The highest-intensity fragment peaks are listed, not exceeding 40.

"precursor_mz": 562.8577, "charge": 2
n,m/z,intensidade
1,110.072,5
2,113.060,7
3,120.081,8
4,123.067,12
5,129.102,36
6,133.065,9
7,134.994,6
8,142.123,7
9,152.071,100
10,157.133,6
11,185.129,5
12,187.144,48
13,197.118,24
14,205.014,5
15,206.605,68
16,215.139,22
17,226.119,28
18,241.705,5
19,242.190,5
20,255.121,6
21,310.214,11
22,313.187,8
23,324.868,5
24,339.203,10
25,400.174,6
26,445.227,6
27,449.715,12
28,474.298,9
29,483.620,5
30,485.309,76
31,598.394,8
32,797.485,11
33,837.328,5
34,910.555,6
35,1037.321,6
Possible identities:
* ITLAQLPQIK	strong
Formula: C52H93N13O14
Share of listed intensity explained: 40%
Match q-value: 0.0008
Organism: Pyrococcus furiosus
Order not shown by the fragments: I1-T2, A4-Q5, P7-K10
Identified fragments: y1-H2O 129.102, a2 187.144, b2 215.139, b3-H2O 310.214, internal LAQ 313.187, internal QLP 339.203, y4 485.309, y5 598.394, y7 797.485, y8 910.555

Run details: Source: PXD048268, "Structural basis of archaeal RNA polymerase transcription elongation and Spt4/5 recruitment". Organism: Pyrococcus furiosus. Experimental condition: material: His-tag affinity eluate from cell lysate; genotype: His-tagged rpoD (RNA polymerase subunit D); treatment: pulldown bait: His-tagged RNA polymerase; time: 12 hours growth; medium: half-strength SME with yeast extract, peptone, pyruvate; setting: 95 °C, anaerobic. Protein digestion was performed with trypsin. The instrument was Q Exactive HF.